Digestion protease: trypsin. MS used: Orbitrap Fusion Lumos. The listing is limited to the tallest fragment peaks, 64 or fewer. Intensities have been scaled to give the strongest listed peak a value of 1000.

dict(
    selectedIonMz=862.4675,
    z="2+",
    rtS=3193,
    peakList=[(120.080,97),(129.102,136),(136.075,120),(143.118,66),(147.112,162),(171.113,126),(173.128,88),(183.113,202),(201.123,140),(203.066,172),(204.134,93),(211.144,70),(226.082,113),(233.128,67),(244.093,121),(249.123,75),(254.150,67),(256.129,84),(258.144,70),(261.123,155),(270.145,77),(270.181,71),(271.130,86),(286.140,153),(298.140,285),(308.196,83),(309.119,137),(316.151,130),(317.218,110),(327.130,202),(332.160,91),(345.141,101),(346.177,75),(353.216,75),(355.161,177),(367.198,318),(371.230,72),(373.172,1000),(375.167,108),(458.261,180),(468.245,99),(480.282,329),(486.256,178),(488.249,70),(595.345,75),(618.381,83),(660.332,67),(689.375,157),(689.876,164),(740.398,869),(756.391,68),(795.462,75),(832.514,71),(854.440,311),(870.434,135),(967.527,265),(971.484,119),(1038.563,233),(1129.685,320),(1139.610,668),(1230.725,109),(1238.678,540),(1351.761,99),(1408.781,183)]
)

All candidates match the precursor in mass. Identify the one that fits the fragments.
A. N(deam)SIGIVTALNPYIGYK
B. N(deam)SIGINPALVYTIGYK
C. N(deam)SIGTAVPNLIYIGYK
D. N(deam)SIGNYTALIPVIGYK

A. Ion types: b and y; matched: 15 for A, 10 for B, 8 for C and 8 for D.

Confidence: 0.98
Matched peaks: {"129.102": "y1-18", "136.075": "imm(Y)", "143.118": "int(IG-28)", "147.112": "y1", "171.113": "int(IG)", "173.128": "int(SI-28)", "183.113": "int(SI-18)", "201.123": "int(SI)", "203.066": "b2", "233.128": "int(PY-28)", "258.144": "int(SIG)", "261.123": "int(PY)", "270.181": "int(GIV)", "298.140": "b3-18", "316.151": "b3", "355.161": "b4-18", "367.198": "y3", "371.230": "int(SIGI)", "373.172": "b4", "375.167": "int(NPY)", "458.261": "a5", "468.245": "b5-18", "480.282": "y4", "486.256": "b5", "488.249": "int(LNPY)", "740.398": "y6", "854.440": "y7", "967.527": "y8", "1038.563": "y9", "1139.610": "y10", "1238.678": "y11", "1351.761": "y12", "1408.781": "y13"}